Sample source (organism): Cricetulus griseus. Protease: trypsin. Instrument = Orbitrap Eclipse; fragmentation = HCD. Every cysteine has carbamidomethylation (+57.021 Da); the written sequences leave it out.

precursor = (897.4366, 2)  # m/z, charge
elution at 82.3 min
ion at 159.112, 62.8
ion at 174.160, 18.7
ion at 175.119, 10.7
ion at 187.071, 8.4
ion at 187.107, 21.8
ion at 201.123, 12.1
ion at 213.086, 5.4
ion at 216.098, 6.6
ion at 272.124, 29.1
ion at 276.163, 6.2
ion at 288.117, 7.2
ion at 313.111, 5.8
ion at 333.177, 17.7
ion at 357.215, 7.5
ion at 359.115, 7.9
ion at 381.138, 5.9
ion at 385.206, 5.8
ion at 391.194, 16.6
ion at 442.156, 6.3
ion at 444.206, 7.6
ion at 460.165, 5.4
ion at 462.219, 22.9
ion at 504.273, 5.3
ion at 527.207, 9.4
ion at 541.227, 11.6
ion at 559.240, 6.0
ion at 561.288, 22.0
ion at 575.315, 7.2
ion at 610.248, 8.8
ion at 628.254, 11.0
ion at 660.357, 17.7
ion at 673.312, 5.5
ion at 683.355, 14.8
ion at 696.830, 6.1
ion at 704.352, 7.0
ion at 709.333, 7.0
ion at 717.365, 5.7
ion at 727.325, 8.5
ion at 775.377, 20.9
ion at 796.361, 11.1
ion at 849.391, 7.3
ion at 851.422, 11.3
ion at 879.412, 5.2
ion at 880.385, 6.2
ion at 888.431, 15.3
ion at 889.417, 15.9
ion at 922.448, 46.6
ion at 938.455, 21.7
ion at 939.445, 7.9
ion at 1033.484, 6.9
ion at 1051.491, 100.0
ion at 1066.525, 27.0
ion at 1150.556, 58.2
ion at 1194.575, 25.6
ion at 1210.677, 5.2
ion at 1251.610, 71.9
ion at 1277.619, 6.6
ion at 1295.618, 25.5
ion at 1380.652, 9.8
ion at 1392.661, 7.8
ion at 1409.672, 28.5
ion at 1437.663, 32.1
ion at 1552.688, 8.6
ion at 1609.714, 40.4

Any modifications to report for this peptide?
No modification to report.

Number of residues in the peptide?
Peptide length = 16 residues.

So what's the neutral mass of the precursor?
The m/z less the proton mass (1.00728), all multiplied by 2, is 1792.859 Da.

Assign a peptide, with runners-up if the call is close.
{"GVDINTQQSFEALSER": 0.99}

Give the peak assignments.
b3 (272.124) | y12 (1409.672) | y9 (1066.525) | y10 (1194.575) | y11 (1295.618) | y8 (938.455) | y3 (391.194) | p-H2O 2+ (888.431) | y7 (851.422) | y1 (175.119) | y12-NH3 (1392.661) | internal DINT (444.206) | a4 (357.215) | y5 (575.315) | y6 (704.352) | y11-H2O (1277.619) | y12-NH3 2+ (696.830) | b4 (385.206) | y4 (504.273)

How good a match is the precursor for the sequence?
The computed m/z is 897.4369; the error is therefore -0.3 ppm.

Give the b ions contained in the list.
b3 and b4.